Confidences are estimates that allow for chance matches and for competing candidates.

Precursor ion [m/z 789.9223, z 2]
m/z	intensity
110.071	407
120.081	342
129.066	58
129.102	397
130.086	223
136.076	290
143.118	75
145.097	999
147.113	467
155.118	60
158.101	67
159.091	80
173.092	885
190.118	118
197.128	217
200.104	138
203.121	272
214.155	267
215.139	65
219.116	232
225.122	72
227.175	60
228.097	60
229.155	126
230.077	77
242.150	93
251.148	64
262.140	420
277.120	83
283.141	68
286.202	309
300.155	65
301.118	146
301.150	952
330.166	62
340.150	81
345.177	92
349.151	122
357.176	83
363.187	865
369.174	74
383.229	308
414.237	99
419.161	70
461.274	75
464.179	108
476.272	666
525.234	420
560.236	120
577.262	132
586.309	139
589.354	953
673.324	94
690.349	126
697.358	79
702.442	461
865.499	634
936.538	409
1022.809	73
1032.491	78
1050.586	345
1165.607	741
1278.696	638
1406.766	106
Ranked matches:
1. TAQLDNAYILLTDK (99%)
Modifications: none; Calculated mass: 1577.8301 Da; Matched intensity: 74%; Bonds covered: 12 of 13; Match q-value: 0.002; Protein's organism: Helicobacter pylori; Precursor neutral mass: 1577.830 Da; Peptide ends: one end was not made by the enzyme; Residues whose order the peaks leave open: T1-A2
Explained peaks: 147.11 (y1); 262.14 (y2); 363.19 (y3); 476.27 (y4); 589.35 (y5); 702.44 (y6); 865.50 (y7); 936.54 (y8); 1050.59 (y9); 1165.61 (y10); 1278.70 (y11); 1406.77 (y12); 173.09 (b2); 301.15 (b3); 414.24 (b4); 129.10 (y1-H2O); 130.09 (y1-NH3); 345.18 (y3-H2O); 283.14 (b3-H2O); 145.10 (a2); 197.13 (int LT-H2O); 200.10 (int AQ); 214.16 (int QL-CO); 215.14 (int LT); 227.18 (int IL); 230.08 (int DN); 242.15 (int QL); 301.12 (int DNA); 330.17 (int LTD); 349.15 (int NAY); 357.18 (int QLD); 461.27 (int AYIL); 464.18 (int DNAY); 136.08 (imm Y)

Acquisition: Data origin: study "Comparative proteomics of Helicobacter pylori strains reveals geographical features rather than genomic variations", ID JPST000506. Recorded for this sample: organism: Helicobacter pylori. The proteins had been digested by trypsin.